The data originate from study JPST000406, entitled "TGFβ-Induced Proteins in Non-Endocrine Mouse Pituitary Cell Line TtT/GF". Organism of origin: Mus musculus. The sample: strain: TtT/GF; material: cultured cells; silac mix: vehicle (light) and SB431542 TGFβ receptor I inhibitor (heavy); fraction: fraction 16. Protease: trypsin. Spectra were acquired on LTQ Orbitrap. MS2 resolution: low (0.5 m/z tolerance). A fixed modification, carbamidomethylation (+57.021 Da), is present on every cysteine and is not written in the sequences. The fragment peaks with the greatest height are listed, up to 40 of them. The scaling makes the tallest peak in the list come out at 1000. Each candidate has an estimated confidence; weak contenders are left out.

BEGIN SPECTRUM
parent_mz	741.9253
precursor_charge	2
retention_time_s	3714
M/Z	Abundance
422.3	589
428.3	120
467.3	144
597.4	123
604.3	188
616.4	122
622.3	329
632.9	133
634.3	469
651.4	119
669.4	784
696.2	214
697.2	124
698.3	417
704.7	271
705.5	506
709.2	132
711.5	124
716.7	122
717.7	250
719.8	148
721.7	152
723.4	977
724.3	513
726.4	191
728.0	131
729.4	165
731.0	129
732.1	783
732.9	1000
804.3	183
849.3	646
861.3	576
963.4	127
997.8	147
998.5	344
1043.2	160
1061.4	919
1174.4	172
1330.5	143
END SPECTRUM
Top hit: GSGLGLHGAVPDIGVK[+6.0201] (prob. 99%)
Modifications: a heavy SILAC label on K16; Chemical formula: C59[13C]6H109N19O20; Calculated monoisotopic mass: 1481.8298 Da; Precursor mass error: +4.2 ppm; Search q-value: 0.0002; Neutral mass: 1481.836 Da; Order not shown by the fragments: G1-L6, A9-V10, P11-D12, G14-V15
Labelled peaks:
422.3 y4
467.3 b6-18
604.3 b7-18
616.4 b14^2+ or y6-18
622.3 b7
634.3 y6
732.9 prec-18^2+
804.3 y8
849.3 b10
861.3 y9
998.5 y10
1061.4 b12
1174.4 b13
1330.5 b15